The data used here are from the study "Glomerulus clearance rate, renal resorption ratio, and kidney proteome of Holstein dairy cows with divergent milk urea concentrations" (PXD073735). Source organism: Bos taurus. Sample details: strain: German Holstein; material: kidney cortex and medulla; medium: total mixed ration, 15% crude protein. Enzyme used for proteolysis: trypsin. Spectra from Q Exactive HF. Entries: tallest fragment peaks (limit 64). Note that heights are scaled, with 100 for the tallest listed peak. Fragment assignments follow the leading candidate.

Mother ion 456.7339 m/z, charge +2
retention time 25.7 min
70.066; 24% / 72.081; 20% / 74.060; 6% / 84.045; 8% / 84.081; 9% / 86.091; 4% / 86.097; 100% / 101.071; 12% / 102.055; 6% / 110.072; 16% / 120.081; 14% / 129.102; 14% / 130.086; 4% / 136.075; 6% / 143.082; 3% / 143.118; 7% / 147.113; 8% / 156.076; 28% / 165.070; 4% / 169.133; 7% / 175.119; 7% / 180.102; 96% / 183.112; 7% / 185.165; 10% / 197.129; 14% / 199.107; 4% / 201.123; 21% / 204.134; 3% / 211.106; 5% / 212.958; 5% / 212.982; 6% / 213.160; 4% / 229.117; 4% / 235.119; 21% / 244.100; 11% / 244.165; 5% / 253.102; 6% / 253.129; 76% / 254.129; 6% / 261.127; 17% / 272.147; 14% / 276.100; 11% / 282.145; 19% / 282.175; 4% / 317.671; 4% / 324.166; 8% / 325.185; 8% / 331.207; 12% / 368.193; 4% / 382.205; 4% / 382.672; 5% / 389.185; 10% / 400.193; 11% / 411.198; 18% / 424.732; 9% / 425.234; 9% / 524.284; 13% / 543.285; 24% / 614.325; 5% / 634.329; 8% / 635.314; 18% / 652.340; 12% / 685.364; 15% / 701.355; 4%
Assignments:
m/z 70.066: Imm-P
m/z 84.045: Imm-Q-NH3
m/z 86.097: Imm-L/I
m/z 101.071: Imm-Q
m/z 110.072: Imm-H
m/z 156.076: y1
m/z 183.112: internal LS-H2O
m/z 197.129: b2-CH4SO
m/z 201.123: internal LS
m/z 235.119: y2-H2O
m/z 253.129: y2
m/z 261.127: b2
m/z 276.100: internal M(+15.99)Q
m/z 317.671: y6-H2O++
m/z 324.166: y3
m/z 325.185: b3-CH4SO
m/z 368.193: y7-CH4SO++
m/z 389.185: b3
m/z 400.193: y7++
m/z 411.198: y4
m/z 424.732: p-CH4SO++
m/z 524.284: y5
m/z 634.329: y6-H2O
m/z 635.314: y6-NH3
m/z 652.340: y6
Best hit: IM(+15.99)QLSAPH (high, 99%)
PTMs: oxidation on M2 | Molecular formula: C39H65N11O12S | Theoretical neutral mass: 911.4535 Da | Share of listed intensity explained: 54% | Cleavages seen: 7 of 7 | Protein match: 2-aminomuconic semialdehyde dehydrogenase (ALDH8A1, Q0P5F9) | Residues: 239-246 | Measured neutral mass: 911.453 Da | Specificity: one end was not made by the enzyme